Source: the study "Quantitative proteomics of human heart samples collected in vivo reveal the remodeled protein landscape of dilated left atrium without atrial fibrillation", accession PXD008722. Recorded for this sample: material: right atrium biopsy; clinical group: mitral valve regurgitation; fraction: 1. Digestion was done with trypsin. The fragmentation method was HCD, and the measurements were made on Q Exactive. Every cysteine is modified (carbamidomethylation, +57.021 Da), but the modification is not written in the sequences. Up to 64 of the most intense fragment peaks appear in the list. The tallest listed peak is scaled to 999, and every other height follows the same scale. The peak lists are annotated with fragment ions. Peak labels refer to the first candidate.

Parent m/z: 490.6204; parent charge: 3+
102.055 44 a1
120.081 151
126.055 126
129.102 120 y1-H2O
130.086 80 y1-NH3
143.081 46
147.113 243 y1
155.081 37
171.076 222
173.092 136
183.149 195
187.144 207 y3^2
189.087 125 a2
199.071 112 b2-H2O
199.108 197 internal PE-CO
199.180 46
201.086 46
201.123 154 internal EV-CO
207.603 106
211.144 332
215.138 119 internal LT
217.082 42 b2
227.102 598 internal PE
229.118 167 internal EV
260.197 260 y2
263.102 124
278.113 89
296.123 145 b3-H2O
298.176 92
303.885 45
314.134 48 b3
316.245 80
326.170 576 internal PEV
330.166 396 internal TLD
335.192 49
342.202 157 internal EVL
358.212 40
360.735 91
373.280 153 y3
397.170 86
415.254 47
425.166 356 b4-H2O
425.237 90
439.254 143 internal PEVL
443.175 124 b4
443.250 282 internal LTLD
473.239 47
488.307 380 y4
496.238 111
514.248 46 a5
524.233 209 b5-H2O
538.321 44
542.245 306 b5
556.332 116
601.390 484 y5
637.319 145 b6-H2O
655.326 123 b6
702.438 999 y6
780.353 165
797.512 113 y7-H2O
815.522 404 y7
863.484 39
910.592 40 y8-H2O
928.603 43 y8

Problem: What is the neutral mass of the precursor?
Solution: Take the m/z, subtract 1.00728, multiply what remains by 3, and you get 1468.839 Da.

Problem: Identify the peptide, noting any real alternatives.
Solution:
  ESPEVLLTLDILK, 99%

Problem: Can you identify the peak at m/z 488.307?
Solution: At m/z 488.307: y4, corresponding to the last 4 residues (DILK), charge 1+.

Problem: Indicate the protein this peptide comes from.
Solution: Cytoplasmic dynein 1 heavy chain 1 (DYNC1H1, Q14204), residues 293 to 305.